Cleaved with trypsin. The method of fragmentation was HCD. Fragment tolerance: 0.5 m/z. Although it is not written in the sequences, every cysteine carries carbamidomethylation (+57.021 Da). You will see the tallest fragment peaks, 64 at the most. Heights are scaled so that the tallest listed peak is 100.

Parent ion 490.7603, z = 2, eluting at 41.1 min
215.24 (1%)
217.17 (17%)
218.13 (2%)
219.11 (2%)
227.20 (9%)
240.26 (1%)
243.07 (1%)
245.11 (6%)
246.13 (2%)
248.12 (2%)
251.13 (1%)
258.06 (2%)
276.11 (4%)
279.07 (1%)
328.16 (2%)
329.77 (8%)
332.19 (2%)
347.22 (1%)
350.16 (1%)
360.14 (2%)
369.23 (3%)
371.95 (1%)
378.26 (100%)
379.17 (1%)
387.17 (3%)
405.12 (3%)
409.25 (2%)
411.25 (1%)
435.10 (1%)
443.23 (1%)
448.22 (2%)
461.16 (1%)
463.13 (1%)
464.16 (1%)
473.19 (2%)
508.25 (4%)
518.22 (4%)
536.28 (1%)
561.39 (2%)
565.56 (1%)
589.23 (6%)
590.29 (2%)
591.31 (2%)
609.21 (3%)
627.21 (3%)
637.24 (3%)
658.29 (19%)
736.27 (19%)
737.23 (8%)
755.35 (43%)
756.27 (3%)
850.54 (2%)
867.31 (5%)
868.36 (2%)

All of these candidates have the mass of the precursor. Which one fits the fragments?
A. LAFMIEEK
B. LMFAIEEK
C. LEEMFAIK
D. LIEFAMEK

It's B: LMFAIEEK. Totals of matched b and y ions: 6 for A, 8 for B, 5 for C and 3 for D.

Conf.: firm
What each peak is:
276.11  y2
405.12  y3
518.22  y4
589.23  y5
736.27  y6
867.31  y7
245.11  b2
258.06  y2-H2O
387.17  y3-H2O
227.20  b2-H2O
217.17  a2
590.29  y5 iso1
737.23  y6 iso1
868.36  y7 iso1